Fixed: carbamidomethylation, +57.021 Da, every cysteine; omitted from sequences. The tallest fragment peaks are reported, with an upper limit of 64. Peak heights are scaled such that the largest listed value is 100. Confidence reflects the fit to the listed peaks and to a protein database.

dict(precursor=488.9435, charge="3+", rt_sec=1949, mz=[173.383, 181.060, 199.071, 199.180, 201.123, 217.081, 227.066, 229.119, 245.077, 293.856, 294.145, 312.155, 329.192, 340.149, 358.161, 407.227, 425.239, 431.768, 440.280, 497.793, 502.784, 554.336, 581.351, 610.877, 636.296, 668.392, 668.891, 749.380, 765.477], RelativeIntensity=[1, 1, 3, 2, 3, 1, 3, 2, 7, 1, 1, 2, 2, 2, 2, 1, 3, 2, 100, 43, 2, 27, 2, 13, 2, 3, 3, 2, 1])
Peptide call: EDLIDPAILRPGR - confident
Modifications: none
Molecular formula: C64H109N19O20
Organism: Ferrimicrobium acidiphilum
Precursor neutral mass: 1463.809 Da
Order taken from the database: P6-R10, P11-R13
Fragment ions: 329.192: y3, 440.280: y8 2+, 497.793: y9 2+, 554.336: y10 2+, 610.877: y11 2+, 668.392: y12 2+, 245.077: b2, 358.161: b3, 581.351: y5-NH3, 765.477: y7-NH3, 431.768: y8-NH3 2+, 227.066: b2-H2O, 340.149: b3-H2O, 217.081: a2, 201.123: int(DL-CO), 229.119: int(DL), 668.891: y12 2+ iso1

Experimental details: The sample derives from Ferrimicrobium acidiphilum DSM 19497. Conditions of this sample: strain: DSM 19497; material: cells. The protease here was trypsin. Fragmentation: HCD; instrument: Orbitrap Fusion.